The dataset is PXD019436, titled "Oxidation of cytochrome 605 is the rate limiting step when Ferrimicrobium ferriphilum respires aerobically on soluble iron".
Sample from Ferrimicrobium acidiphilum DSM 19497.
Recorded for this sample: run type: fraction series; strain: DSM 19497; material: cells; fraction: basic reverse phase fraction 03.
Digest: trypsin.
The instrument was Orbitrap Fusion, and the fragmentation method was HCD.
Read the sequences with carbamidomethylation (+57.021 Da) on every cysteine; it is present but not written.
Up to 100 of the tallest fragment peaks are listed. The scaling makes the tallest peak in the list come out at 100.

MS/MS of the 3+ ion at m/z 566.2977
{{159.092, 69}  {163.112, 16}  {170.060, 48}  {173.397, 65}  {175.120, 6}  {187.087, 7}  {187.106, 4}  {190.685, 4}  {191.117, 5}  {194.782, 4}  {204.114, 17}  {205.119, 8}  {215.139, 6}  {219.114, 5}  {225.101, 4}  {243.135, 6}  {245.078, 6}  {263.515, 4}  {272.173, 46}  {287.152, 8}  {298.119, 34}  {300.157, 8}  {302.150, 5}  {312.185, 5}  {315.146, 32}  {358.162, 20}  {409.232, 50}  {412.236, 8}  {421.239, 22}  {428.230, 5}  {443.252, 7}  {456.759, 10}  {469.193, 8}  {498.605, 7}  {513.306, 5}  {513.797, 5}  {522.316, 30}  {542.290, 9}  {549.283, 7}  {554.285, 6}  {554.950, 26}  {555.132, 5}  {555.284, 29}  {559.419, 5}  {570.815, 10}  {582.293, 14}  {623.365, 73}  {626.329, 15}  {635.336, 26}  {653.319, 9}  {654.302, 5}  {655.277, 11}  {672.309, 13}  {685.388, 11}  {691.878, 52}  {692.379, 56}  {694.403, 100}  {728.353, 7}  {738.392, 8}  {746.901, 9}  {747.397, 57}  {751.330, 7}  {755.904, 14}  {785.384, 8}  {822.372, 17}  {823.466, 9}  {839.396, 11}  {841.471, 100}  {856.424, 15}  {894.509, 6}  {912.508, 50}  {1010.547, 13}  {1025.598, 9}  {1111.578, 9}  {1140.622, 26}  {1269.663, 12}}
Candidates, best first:
#1 WQLEDLAFATLHPR (prob. 0.99)
Modified residues: none; Share of listed intensity explained: 72%; Species: Ferrimicrobium acidiphilum; Neutral mass: 1695.871 Da; Residues whose order the peaks leave open: none
Explained peaks:
159.092 W immonium
175.120 y1
191.117 int(AF-CO)
205.119 y3++
215.139 int(TL)
219.114 int(AF)
243.135 int(LE)
245.078 int(ED)
272.173 y2
287.152 a2
298.119 b2-NH3
300.157 int(DLA)
312.185 y5++
315.146 b2
358.162 int(LED)
409.232 y3
412.236 y7-H2O++
421.239 y7++
428.230 b3
456.759 y8++
522.316 y4
570.815 y10++
623.365 y5
626.329 y11-H2O++
635.336 y11++
655.277 b5-NH3
691.878 y12++
692.379 y12++ 13C
694.403 y6
746.901 y13-H2O++
747.397 y13-NH3++
755.904 y13++
785.384 b6
823.466 y7-H2O
839.396 b7-NH3
841.471 y7
856.424 b7
912.508 y8
1025.598 y9
1140.622 y10
1269.663 y11